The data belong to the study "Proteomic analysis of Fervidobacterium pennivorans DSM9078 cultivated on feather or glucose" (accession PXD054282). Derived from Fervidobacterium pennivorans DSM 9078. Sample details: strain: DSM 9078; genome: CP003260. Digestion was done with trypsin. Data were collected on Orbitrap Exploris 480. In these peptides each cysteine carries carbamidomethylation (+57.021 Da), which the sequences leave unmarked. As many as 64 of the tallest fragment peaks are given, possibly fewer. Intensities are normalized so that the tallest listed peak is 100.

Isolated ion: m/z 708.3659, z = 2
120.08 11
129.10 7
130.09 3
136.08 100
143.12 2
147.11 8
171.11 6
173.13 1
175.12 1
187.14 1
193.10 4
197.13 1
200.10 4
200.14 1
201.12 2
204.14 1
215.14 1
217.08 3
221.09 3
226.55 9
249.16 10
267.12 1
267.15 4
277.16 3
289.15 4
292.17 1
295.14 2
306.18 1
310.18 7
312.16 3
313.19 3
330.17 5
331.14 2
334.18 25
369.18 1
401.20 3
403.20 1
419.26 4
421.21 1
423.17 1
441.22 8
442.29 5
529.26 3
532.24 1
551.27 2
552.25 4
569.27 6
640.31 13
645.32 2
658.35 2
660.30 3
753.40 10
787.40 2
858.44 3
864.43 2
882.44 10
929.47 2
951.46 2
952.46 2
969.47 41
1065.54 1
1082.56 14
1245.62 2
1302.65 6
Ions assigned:
  147.11 y1
  310.18 y2
  441.22 y3
  569.27 y4
  640.31 y5
  753.40 y6
  882.44 y7
  969.47 y8
  1082.56 y9
  1245.62 y10
  1302.65 y11
  171.11 b2
  334.18 b3
  129.10 y1-H2O
  130.09 y1-NH3
  292.17 y2-H2O
  551.27 y4-H2O
  552.25 y4-NH3
  864.43 y7-H2O
  951.46 y8-H2O
  645.32 b6-H2O
  143.12 a2
  306.18 a3
  173.13 int. LS-CO
  193.10 int. GY-CO
  200.10 int. AQ
  201.12 int. LS
  217.08 int. SE
  221.09 int. GY
  249.16 int. YL-CO
  277.16 int. YL
  312.16 int. LSE-H2O
  330.17 int. LSE
  401.20 int. SEIA
  421.21 int. GYLS
  423.17 int. QMY
  136.08 imm(Y)
  952.46 y8-H2O 13C
Best match: LGYLSEIAQMYK [confident]
PTMs: none
Elemental formula: C65H102N14O19S
Precursor mass error: +0.4 ppm
Intensity explained: 82%
Backbone bonds with an ion: 11 of 11
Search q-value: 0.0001
Protein match: Nucleoside-diphosphate sugar epimerase (Ferpe_1332, H9UD16)
Location: 88-99
Order taken from the database: none